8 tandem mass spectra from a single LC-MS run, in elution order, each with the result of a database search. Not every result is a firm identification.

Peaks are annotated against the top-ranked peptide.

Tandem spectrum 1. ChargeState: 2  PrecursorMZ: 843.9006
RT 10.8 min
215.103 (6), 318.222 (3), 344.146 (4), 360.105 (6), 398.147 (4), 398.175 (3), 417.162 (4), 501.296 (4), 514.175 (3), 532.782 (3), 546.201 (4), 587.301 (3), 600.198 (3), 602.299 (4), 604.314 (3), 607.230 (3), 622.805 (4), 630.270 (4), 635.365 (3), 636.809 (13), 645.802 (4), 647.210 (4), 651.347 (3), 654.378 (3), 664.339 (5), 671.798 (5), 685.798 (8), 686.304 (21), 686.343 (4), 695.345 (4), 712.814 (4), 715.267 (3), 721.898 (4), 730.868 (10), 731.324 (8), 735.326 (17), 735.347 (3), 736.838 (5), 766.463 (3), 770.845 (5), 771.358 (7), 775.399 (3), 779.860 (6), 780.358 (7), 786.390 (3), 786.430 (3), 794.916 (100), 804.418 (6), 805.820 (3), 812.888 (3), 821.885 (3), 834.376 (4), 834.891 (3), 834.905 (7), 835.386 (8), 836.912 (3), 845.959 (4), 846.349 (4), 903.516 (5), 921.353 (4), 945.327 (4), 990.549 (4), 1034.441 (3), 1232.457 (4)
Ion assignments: 766.463 -> y7 | 903.516 -> y8 +H | 990.549 -> y9 +S | 921.353 -> b8 | 1034.441 -> b9 +L | 685.798 -> b12²⁺ +HQA | 735.326 -> b13²⁺ +V | 770.845 -> b14²⁺ +A | 636.809 -> b12-H3PO4²⁺ | 686.343 -> b13-H3PO4²⁺ | 794.916 -> p-H3PO4²⁺ | 834.905 -> p-H2O²⁺ | 835.386 -> p-NH3²⁺
Peptide matches:
1. RGS[+79.9663]NTTSHLHQAVAK (confidence 50%)
2. RGSNT[+79.9663]TSHLHQAVAK (confidence 25%)
3. RGSNTT[+79.9663]SHLHQAVAK (confidence 20%)
Positional isomers that this scan does not fully resolve.
Observed mass: 1685.787 Da

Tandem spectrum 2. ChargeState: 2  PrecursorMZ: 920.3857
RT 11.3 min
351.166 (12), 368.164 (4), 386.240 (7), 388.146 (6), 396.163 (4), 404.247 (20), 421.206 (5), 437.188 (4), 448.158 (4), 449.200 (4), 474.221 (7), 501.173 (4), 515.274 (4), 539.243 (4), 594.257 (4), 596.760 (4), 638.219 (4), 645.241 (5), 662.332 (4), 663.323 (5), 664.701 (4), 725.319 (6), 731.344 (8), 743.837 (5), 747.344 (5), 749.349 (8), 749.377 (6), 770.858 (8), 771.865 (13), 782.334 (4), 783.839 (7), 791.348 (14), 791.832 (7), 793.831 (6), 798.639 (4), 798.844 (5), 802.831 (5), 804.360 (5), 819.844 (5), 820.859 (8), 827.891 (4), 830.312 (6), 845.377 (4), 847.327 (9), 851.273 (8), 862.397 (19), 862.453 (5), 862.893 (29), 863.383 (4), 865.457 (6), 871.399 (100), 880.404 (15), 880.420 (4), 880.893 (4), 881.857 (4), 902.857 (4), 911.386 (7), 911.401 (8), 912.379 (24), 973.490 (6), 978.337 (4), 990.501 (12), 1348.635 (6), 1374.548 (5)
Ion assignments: 404.247 -> y3 +KEK | 662.332 -> y5 +EE | 749.377 -> y6 +S | 862.453 -> y7 +L | 990.501 -> y8 +Q | 791.348 -> y13²⁺ | 819.844 -> y14²⁺ +G | 396.163 -> b4 | 978.337 -> b9 | 847.327 -> b15²⁺ | 386.240 -> y3-H2O | 515.274 -> y4-H2O | 731.344 -> y6-H2O | 973.490 -> y8-NH3 | 782.334 -> y13-H2O²⁺ | 770.858 -> y14-H3PO4²⁺ | 827.891 -> y15-H3PO4²⁺ | 645.241 -> b12-H2O²⁺ | 871.399 -> p-H3PO4²⁺ | 911.386 -> p-H2O²⁺ | 474.221 -> SEEK internal
Peptide matches:
1. SNGHAS[+79.9663]TDQLSEEKEK (confidence 75%)
2. SNGHAST[+79.9663]DQLSEEKEK (confidence 25%)
Positional isomers that this scan does not fully resolve.
Observed mass: 1838.757 Da

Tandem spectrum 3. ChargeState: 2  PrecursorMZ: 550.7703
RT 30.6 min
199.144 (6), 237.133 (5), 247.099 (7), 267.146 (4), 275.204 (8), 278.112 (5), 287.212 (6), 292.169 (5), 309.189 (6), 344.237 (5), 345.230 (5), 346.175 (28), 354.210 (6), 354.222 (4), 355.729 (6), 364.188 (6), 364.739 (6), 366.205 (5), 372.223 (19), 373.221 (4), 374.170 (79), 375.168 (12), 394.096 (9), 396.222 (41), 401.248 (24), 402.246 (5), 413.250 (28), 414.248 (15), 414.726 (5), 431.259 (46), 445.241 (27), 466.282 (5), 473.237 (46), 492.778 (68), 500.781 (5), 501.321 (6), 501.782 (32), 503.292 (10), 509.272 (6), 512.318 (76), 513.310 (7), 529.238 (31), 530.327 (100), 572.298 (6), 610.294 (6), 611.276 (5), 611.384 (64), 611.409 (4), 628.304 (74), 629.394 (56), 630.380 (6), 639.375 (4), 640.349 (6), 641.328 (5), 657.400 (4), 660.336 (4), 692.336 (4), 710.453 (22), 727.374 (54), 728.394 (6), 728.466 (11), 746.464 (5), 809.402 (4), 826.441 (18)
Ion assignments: 275.204 -> y2 +KK | 529.238 -> y4 +SS[+79.9663] | 628.304 -> y5 +V | 727.374 -> y6 +V | 364.188 -> y6²⁺ | 826.441 -> y7 +V | 374.170 -> b3 +[-17.0265]-QYV | 473.237 -> b4 +V | 572.298 -> b5 +V | 431.259 -> y4-H3PO4 | 530.327 -> y5-H3PO4 | 610.294 -> y5-H2O | 611.276 -> y5-NH3 | 629.394 -> y6-H3PO4 | 728.466 -> y7-H3PO4 | 809.402 -> y7-NH3 | 364.739 -> y7-H3PO4²⁺ | 641.328 -> b6-H2O | 346.175 -> a3 | 445.241 -> a4 | 501.782 -> p-H3PO4²⁺ | 199.144 -> VV internal
Peptide matches:
1. [-17.0265]-QYVVVSS[+79.9663]KK (confidence 85%)
2. [-17.0265]-QYVVVS[+79.9663]SKK (confidence 15%)
Positional isomers that this scan does not fully resolve.
Modified residues: cyclisation to pyroglutamate on the N-terminus and phosphorylation on S7 | Matched intensity: 55% | Observed mass: 1099.526 Da

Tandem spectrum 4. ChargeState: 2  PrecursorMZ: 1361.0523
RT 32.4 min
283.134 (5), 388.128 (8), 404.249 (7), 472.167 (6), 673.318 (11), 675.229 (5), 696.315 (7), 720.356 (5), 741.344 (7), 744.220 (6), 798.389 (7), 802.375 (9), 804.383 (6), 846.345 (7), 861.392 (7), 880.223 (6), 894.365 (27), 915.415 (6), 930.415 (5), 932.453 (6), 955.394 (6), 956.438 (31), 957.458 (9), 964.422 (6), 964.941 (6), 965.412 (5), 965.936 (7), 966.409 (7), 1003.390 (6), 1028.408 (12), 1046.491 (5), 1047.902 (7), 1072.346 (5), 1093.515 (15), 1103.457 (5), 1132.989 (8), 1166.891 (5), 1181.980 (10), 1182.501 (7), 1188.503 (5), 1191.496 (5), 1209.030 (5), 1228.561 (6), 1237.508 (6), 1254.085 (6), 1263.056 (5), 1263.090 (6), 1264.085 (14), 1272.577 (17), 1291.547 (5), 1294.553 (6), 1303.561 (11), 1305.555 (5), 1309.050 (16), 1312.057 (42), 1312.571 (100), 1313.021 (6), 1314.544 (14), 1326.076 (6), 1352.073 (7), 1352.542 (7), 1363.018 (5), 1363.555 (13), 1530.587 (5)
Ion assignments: 673.318 -> y6 | 802.375 -> y7 +E | 956.438 -> y9 +PG | 964.422 -> y18²⁺ | 1047.902 -> y19²⁺ +S[+79.9663] | 1028.408 -> b9 | 915.415 -> y18-H3PO4²⁺ | 955.394 -> y18-H2O²⁺ | 1237.508 -> y23-NH3²⁺ | 696.315 -> b7-H3PO4 | 930.415 -> b9-H3PO4 | 1272.577 -> b13-H3PO4 | 1312.057 -> p-H3PO4²⁺ | 1352.073 -> p-H2O²⁺ | 1352.542 -> p-NH3²⁺
Peptide matches:
1. TEEPLGS[+79.9663]PHPSGTVES[+79.9663]PGEGPQDTR (confidence 65%)
2. T[+79.9663]EEPLGSPHPSGTVES[+79.9663]PGEGPQDTR (confidence 15%)
Positional isomers that this scan does not fully resolve.
Observed mass: 2720.090 Da

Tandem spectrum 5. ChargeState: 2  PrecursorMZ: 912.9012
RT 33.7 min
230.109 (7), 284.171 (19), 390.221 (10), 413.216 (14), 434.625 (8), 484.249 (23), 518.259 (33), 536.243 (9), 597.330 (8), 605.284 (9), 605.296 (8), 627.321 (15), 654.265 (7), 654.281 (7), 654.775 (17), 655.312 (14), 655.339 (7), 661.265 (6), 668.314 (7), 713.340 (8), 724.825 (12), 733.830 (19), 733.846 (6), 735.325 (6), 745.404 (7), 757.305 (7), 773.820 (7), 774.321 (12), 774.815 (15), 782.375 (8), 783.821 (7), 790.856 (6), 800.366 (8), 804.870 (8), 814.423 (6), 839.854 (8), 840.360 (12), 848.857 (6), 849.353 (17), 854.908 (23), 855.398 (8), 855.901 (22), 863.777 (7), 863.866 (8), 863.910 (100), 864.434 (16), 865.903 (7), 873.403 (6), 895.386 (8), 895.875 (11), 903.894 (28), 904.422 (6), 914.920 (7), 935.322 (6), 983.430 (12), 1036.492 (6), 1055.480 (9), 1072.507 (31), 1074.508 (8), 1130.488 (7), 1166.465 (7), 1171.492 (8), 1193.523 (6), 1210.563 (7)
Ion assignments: 284.171 -> y2 +HK | 413.216 -> y3 +E | 484.249 -> y4 +A | 597.330 -> y5 +L | 654.281 -> y11²⁺ | 518.259 -> b4 | 655.312 -> b5 +H | 839.854 -> b14²⁺ | 814.423 -> y7-NH3 | 1072.507 -> y10-H3PO4 | 605.284 -> y11-H3PO4²⁺ | 733.830 -> y13-H3PO4²⁺ | 773.820 -> y13-H2O²⁺ | 774.321 -> y13-NH3²⁺ | 983.430 -> b9-H3PO4 | 1130.488 -> b10-H3PO4 | 790.856 -> b14-H3PO4²⁺ | 627.321 -> a5 | 863.910 -> p-H3PO4²⁺ | 903.894 -> p-H2O²⁺ | 840.360 -> b14²⁺ M+1
Peptide matches:
1. FLQEHGS[+79.9663]DSFLAEHK (confidence 50%)
2. FLQEHGSDS[+79.9663]FLAEHK (confidence 50%)
Positional isomers that this scan does not fully resolve.
Observed mass: 1823.788 Da

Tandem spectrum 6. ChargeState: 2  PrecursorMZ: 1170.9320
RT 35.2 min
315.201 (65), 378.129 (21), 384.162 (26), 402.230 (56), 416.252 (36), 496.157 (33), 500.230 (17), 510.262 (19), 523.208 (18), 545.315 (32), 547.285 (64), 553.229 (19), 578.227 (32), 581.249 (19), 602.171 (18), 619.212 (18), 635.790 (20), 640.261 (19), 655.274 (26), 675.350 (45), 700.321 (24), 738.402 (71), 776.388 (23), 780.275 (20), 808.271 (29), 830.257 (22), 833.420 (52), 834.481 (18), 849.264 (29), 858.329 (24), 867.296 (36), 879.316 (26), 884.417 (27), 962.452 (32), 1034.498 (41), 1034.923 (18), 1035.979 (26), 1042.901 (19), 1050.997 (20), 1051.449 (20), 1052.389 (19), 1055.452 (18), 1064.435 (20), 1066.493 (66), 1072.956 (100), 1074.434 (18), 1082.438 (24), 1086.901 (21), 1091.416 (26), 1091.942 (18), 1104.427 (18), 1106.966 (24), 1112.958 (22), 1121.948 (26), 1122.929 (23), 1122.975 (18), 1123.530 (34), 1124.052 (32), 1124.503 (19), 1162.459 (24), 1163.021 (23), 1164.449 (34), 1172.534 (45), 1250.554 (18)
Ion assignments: 315.201 -> y3 +PAK | 416.252 -> y4 +T | 547.285 -> y5 +M | 675.350 -> y6 +Q | 776.388 -> y7 +T | 833.420 -> y8 +G | 962.452 -> y9 +E | 496.157 -> b4 | 1042.901 -> y19-H2O²⁺ | 808.271 -> b7-H3PO4 | 1121.948 -> p-H3PO4²⁺
Peptide matches:
1. AS[+79.9663]WAS[+79.9663]ENGETDAEGTQMTPAK (confidence 45%)
2. AS[+79.9663]WASENGET[+79.9663]DAEGTQMTPAK (confidence 40%)
Positional isomers that this scan does not fully resolve.
Observed mass: 2339.849 Da

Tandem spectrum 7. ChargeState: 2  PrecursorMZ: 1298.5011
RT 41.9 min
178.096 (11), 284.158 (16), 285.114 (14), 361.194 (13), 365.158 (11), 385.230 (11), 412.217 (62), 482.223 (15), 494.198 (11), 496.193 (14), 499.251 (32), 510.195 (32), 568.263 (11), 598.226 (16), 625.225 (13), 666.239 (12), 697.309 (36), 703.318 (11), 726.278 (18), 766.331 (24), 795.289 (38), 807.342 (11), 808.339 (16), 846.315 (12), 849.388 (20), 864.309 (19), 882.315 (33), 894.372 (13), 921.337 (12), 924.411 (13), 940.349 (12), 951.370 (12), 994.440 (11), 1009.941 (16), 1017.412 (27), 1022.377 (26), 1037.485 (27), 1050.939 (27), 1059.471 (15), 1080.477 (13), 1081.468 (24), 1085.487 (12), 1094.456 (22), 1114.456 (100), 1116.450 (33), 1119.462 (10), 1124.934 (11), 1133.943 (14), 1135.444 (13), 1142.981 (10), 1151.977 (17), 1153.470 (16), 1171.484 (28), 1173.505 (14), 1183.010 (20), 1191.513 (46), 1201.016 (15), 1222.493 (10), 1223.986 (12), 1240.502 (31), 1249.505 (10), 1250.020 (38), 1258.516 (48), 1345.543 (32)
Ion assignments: 494.198 -> y4 | 625.225 -> y5 +M | 726.278 -> y6 +T | 1017.412 -> y9 +PGH | 1114.456 -> y10 +P | 1171.484 -> y11 +G | 1258.516 -> y12 +S | 1345.543 -> y13 +S | 510.195 -> b4 | 284.158 -> b3-H3PO4 | 412.217 -> b4-H3PO4 | 499.251 -> b5-H3PO4 | 666.239 -> b6-H3PO4 | 795.289 -> b7-H3PO4 | 882.315 -> b8-H3PO4 | 1153.470 -> b11-H3PO4 | 1240.502 -> b12-H3PO4 | 1249.505 -> p-H3PO4²⁺
Peptide matches:
1. TLS[+79.9663]QSS[+79.9663]ESGTLSSGPPGHTMEVSC[+57.0215] (confidence 45%)
2. T[+79.9663]LSQSS[+79.9663]ESGTLSSGPPGHTMEVSC[+57.0215] (confidence 35%)
3. TLS[+79.9663]QSSES[+79.9663]GTLSSGPPGHTMEVSC[+57.0215] (confidence 5%)
Positional isomers that this scan does not fully resolve.
Observed mass: 2594.988 Da

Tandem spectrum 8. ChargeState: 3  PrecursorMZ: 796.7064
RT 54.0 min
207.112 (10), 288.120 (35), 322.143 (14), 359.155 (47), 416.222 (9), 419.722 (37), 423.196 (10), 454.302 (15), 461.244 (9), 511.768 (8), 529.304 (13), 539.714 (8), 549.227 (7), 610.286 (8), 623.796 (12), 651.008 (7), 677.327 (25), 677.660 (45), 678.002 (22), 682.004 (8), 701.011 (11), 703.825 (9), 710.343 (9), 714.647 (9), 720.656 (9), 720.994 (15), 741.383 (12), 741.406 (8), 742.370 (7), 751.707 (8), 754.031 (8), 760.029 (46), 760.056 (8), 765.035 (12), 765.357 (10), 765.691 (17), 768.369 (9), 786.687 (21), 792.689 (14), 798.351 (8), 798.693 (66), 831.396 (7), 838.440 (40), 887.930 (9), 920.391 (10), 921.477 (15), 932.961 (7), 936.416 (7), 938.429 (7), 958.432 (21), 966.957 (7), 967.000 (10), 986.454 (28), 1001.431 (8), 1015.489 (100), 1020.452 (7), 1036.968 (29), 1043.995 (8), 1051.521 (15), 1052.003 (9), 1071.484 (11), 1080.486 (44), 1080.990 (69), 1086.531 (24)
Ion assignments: 831.396 -> y14²⁺ | 887.930 -> y15²⁺ +L | 966.957 -> y17²⁺ +AS | 1015.489 -> y18²⁺ +P | 701.011 -> y19³⁺ +A | 1086.531 -> y20²⁺ +A | 288.120 -> b3 +SEA | 359.155 -> b4 +A
Peptide matches:
1. SEAAPASLEGGSLKS[+79.9663]PPPFFYR (confidence 45%)
2. SEAAPASLEGGSLKSPPPFFY[+79.9663]R (confidence 40%)
Positional isomers that this scan does not fully resolve.
Observed mass: 2387.097 Da

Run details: The sample was taken from Homo sapiens. Digest: trypsin. Instrument used: autoflex.